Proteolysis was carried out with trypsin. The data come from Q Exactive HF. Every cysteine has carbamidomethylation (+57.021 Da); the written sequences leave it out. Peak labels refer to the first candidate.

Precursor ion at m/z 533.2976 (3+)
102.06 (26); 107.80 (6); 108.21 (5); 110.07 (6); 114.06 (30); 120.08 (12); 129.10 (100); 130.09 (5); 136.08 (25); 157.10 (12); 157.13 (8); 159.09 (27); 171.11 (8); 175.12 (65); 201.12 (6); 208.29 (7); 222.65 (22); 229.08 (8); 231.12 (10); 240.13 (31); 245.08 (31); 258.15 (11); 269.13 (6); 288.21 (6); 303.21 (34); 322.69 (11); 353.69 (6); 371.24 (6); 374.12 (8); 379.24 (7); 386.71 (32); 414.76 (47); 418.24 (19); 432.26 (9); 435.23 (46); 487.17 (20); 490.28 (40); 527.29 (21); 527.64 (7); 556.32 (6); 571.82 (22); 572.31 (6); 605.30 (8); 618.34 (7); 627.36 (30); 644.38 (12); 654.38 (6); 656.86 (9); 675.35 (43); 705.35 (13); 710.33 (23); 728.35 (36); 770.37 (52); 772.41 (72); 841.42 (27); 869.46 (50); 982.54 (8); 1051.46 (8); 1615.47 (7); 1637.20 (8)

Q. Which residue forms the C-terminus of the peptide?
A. Arginine, symbol R.

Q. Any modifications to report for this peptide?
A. The answer is no.

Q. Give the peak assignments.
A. 175.12: y1+ | 222.65: y3++ | 644.38: y5+ | 322.69: y5++ | 379.24: y6++ | 414.76: y7++ | 571.82: y11++ | 656.86: y13++ | 490.28: y14+++ | 527.29: b5+ | 770.37: b8+ | 841.42: b9+ | 556.32: y4-NH3+ | 627.36: y5-NH3+ | 982.54: y9-H2O+ | 269.13: b2-NH3+ | 102.06: a1+

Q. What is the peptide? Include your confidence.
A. ERGLAAGDAIAEIRR
Match confidence: 99%
Runners-up: none